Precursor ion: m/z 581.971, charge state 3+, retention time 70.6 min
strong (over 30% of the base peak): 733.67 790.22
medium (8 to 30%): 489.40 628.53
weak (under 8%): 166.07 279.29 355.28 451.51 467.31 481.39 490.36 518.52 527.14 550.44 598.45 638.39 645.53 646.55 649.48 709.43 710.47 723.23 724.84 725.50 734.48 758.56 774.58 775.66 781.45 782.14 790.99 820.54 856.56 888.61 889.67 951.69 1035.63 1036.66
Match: [iTRAQ8plex]-DM[Oxidation]AAFNERPIIF - 99%
PTMs: an iTRAQ 8-plex tag on the N-terminus and oxidation on M2 | Formula: C72[13C]7H122N19[15N]O22S | Explained intensity: 84% | Cleavages seen: 8 of 11 | Source protein: NADP-dependent malic enzyme (Me1, P13697) | Protein positions: 393-404 | Specificity: one end was not made by the enzyme | Residues whose order the peaks leave open: D1-A3, P9-I10
Peak annotations:
b11²⁺: 790.22
b10²⁺: 733.67
b8²⁺: 628.53
y4: 489.40
b4: 709.43
b7²⁺: 550.44
b3: 638.39
b4²⁺: 355.28
y2: 279.29
y5: 645.53
y8²⁺: 518.52
y7: 888.61
y1: 166.07
y8: 1035.63
y4 M+1: 490.36
y6: 774.58
y5 M+1: 646.55
b4 M+1: 710.47
y7 M+1: 889.67
y8 M+1: 1036.66

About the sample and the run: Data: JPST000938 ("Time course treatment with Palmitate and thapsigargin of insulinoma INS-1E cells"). The sample analysed here came from Rattus rattus. Experimental condition: material: INS-1E insulinoma cells; strain: INS-1E. The peptides come from proteins digested with trypsin. Acquisition details: instrument LTQ Orbitrap Velos, fragmentation CID. Low-resolution MS/MS; allow 0.5 m/z on fragment masses.